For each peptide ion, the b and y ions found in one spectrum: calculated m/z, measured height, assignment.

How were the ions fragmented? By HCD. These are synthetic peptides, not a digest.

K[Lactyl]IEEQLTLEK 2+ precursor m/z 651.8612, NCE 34
#1 147.113 = 19 y1
#2 276.155 = 12 y2
#3 314.207 = 23 b2
#4 350.679 = 1 b5 2+
#5 389.239 = 17 y3
#6 443.250 = 12 b3
#7 490.287 = 28 y4
#8 495.261 = 2 y8 2+
#9 572.293 = 2 b4
#10 603.371 = 11 y5
#11 700.351 = 5 b5
#12 731.430 = 10 y6
#13 813.435 = 2 b6
#14 860.472 = 21 y7
#15 914.483 = 2 b7
#16 989.515 = 100 y8
#17 1102.599 = 22 y9

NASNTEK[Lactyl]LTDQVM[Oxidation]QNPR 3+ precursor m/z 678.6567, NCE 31
#1 175.119 = 53 y1
#2 186.087 = 82 b2
#3 257.640 = 3 y4 2+
#4 272.172 = 75 y2
#5 273.119 = 19 b3
#6 331.158 = 15 y5 2+
#7 380.692 = 3 y6 2+
#8 386.215 = 57 y3
#9 387.162 = 8 b4
#10 409.188 = 3 b7 2+
#11 465.730 = 3 b8 2+
#12 488.210 = 8 b5
#13 514.273 = 54 y4
#14 516.254 = 2 b9 2+
#15 573.767 = 6 b10 2+
#16 661.309 = 100 y5
#17 709.359 = 2 y11 2+
#18 760.377 = 32 y6
#19 817.369 = 19 b7
#20 881.425 = 5 y14 2+
#21 881.899 = 2 b15 2+
#22 888.436 = 15 y7
#23 930.453 = 13 b8
#24 960.460 = 1 y16 2+
#25 1003.463 = 20 y8
#26 1104.510 = 21 y9
#27 1146.527 = 5 b10
#28 1217.594 = 1 y10
#29 1274.586 = 2 b11

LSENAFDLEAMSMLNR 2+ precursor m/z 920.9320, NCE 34
#1 175.119 = 27 y1
#2 201.123 = 18 b2
#3 289.162 = 12 y2
#4 330.166 = 4 b3
#5 402.246 = 14 y3
#6 444.209 = 7 b4
#7 515.246 = 20 b5
#8 533.286 = 13 y4
#9 620.318 = 39 y5
#10 662.314 = 2 b6
#11 751.359 = 35 y6
#12 777.341 = 5 b7
#13 822.396 = 77 y7
#14 951.439 = 74 y8
#15 1064.523 = 76 y9
#16 1179.550 = 100 y10
#17 1326.618 = 86 y11
#18 1397.655 = 28 y12
#19 1511.698 = 17 y13
#20 1640.741 = 4 y14
#21 1727.773 = 3 y15

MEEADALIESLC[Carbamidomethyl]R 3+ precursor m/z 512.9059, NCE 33
#1 175.119 = 24 y1
#2 224.620 = 2 y3 2+
#3 261.090 = 11 b2
#4 335.150 = 18 y2
#5 390.133 = 7 b3
#6 448.234 = 12 y3
#7 461.170 = 4 b4
#8 535.266 = 61 y4
#9 576.197 = 10 b5
#10 647.234 = 19 b6
#11 664.308 = 100 y5
#12 760.318 = 10 b7
#13 777.392 = 35 y6
#14 890.476 = 2 y7

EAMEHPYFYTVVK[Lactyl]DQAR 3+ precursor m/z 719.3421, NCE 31
#1 175.119 = 26 y1
#2 201.087 = 6 b2
#3 246.156 = 17 y2
#4 345.182 = 11 y5 2+
#5 374.215 = 35 y3
#6 394.717 = 13 y6 2+
#7 444.251 = 2 y7 2+
#8 461.170 = 3 b4
#9 489.242 = 43 y4
#10 598.229 = 22 b5
#11 635.266 = 5 b10 2+
#12 689.358 = 93 y5
#13 695.282 = 1 b6
#14 788.426 = 100 y6
#15 858.345 = 7 b7
#16 887.495 = 44 y7
#17 978.470 = 4 y15 2+
#18 988.542 = 10 y8
#19 1005.413 = 16 b8
#20 1151.605 = 4 y9
#21 1168.477 = 8 b9
#22 1269.525 = 10 b10
#23 1298.674 = 2 y10
#24 1368.593 = 3 b11
#25 1558.790 = 2 y12

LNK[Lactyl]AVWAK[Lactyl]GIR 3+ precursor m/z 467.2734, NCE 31
#1 175.119 = 38 y1
#2 214.629 = 2 b3 2+
#3 228.134 = 8 b2
#4 273.174 = 20 y4 2+
#5 288.203 = 9 y2
#6 308.692 = 6 y5 2+
#7 345.224 = 100 y3
#8 401.732 = 7 y6 2+
#9 428.250 = 41 b3
#10 499.287 = 27 b4
#11 545.341 = 61 y4
#12 598.356 = 19 b5
#13 616.378 = 96 y5
#14 784.435 = 12 b6
#15 802.457 = 25 y6
#16 855.472 = 4 b7
#17 901.525 = 3 y7
#18 1112.610 = 1 b9